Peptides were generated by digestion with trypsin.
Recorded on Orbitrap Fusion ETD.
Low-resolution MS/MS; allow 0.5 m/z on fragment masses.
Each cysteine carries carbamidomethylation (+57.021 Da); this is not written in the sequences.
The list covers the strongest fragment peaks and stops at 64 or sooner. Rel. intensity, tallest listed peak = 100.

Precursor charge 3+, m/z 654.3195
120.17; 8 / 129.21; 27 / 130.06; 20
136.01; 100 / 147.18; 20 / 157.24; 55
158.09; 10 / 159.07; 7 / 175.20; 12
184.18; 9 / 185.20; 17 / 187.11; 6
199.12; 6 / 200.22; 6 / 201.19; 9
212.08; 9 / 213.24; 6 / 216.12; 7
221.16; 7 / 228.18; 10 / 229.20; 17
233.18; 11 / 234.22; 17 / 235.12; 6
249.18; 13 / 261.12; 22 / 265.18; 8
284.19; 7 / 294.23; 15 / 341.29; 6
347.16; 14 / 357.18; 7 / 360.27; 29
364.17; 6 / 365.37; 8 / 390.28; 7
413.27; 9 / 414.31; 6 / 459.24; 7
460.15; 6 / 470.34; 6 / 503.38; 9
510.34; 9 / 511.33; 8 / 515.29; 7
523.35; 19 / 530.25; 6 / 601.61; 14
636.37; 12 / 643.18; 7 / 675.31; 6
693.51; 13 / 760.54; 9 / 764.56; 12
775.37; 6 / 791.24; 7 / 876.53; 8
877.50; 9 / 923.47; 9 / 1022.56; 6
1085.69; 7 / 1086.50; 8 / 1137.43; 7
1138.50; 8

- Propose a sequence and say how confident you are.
  ALNNYTFDFDHIYLSK
Posterior probability: 99%

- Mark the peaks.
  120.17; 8 immonium F / 129.21; 27 y1-18 / 130.06; 20 ?
136.01; 100 immonium Y / 147.18; 20 y1 / 157.24; 55 a2
158.09; 10 ? / 159.07; 7 ? / 175.20; 12 ?
184.18; 9 ? / 185.20; 17 b2 / 187.11; 6 ?
199.12; 6 ? / 200.22; 6 ? / 201.19; 9 ?
212.08; 9 ? / 213.24; 6 ? / 216.12; 7 y2-18
221.16; 7 ? / 228.18; 10 ? / 229.20; 17 ?
233.18; 11 ? / 234.22; 17 y2 / 235.12; 6 ?
249.18; 13 ? / 261.12; 22 ? / 265.18; 8 ?
284.19; 7 ? / 294.23; 15 ? / 341.29; 6 ?
347.16; 14 y3 / 357.18; 7 ? / 360.27; 29 ?
364.17; 6 ? / 365.37; 8 ? / 390.28; 7 ?
413.27; 9 b4 / 414.31; 6 ? / 459.24; 7 ?
460.15; 6 ? / 470.34; 6 b8(2+) / 503.38; 9 ?
510.34; 9 y4 / 511.33; 8 ? / 515.29; 7 ?
523.35; 19 ? / 530.25; 6 ? / 601.61; 14 b10(2+)
636.37; 12 ? / 643.18; 7 y10(2+) / 675.31; 6 ?
693.51; 13 y11(2+) / 760.54; 9 y6 / 764.56; 12 ?
775.37; 6 ? / 791.24; 7 ? / 876.53; 8 ?
877.50; 9 ? / 923.47; 9 ? / 1022.56; 6 y8
1085.69; 7 ? / 1086.50; 8 b9 / 1137.43; 7 y9
1138.50; 8 ?

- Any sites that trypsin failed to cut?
  No missed sites.